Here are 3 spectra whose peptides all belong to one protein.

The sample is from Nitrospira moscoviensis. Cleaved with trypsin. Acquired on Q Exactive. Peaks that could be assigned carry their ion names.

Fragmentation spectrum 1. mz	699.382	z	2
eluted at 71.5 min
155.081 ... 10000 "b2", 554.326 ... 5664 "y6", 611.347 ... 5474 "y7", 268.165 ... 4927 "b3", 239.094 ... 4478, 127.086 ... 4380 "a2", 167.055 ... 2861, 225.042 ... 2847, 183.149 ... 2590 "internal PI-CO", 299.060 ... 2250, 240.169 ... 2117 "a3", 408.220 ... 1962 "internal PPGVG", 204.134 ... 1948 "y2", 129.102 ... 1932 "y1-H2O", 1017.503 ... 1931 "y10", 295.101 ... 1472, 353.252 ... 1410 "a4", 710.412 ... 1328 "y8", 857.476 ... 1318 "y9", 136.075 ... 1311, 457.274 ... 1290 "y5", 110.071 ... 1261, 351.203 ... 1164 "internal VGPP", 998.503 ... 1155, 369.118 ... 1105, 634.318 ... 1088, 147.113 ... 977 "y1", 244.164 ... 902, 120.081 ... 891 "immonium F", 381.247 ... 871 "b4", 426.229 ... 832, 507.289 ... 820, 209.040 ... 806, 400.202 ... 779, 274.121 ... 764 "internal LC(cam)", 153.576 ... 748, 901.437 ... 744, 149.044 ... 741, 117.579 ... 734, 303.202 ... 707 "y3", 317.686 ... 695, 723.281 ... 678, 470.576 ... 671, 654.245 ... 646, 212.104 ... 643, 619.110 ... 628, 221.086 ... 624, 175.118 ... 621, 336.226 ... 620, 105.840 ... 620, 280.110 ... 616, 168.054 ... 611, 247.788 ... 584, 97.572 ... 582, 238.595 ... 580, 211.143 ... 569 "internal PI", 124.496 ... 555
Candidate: GPILC(cam)FVGPPGVGK - 0.99

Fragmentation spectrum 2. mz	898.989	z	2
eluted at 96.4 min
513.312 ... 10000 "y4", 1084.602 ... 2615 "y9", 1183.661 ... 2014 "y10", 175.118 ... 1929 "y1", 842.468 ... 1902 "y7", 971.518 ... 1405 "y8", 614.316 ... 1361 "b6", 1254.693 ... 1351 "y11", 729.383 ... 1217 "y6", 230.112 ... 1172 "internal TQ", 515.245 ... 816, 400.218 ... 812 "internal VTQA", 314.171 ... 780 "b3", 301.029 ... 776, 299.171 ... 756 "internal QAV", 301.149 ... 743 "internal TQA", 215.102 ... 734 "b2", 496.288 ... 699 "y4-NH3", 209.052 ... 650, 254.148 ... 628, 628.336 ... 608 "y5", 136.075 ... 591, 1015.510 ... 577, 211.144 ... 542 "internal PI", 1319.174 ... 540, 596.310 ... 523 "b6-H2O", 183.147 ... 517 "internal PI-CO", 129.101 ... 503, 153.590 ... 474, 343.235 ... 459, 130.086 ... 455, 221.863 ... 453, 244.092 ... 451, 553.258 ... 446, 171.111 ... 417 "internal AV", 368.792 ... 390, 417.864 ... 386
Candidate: VDVTQAVLEITDPIQR - 0.99

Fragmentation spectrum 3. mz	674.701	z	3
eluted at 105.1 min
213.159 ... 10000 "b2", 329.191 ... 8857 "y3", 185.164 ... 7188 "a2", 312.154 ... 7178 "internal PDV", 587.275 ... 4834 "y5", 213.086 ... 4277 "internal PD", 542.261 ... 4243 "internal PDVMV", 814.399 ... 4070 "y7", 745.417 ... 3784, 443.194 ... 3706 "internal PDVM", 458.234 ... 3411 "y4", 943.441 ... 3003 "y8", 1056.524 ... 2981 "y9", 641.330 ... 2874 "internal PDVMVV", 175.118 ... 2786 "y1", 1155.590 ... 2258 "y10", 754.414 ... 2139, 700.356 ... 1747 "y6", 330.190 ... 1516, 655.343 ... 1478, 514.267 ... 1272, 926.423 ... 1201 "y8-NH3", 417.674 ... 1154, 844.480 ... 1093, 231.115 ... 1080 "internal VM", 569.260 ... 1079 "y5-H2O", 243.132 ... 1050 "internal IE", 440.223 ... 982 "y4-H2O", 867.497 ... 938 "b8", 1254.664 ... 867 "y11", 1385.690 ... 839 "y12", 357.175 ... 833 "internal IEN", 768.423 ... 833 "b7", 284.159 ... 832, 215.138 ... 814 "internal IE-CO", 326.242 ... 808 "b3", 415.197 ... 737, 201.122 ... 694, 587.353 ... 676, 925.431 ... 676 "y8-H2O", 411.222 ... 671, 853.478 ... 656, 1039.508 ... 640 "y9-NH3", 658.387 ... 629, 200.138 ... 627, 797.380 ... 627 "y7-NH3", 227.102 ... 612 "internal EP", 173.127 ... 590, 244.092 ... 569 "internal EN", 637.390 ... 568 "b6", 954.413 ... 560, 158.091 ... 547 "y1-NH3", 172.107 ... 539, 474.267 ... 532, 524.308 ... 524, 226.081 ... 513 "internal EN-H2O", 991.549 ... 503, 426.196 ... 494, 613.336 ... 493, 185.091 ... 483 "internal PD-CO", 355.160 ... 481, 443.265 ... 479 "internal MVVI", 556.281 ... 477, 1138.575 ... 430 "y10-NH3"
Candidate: VLIPDVMVVIENLEEPGR - 0.99
Probably co-isolated: VTPEQAFNM(ox)FVSALEVAR, charge 3, m/z 675.68; its peaks: b2 201.122, y4 474.267, y6 658.387, y7 745.417, y8 844.480, y9 991.549

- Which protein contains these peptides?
  Lon protease (lon, A0A0K2GGH6).

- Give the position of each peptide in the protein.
  VLIPDVMVVIENLEEPGR (159-176), VDVTQAVLEITDPIQR (189-204), GPILCFVGPPGVGK (361-374).

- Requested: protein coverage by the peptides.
  Coverage 6% (48/835 residues).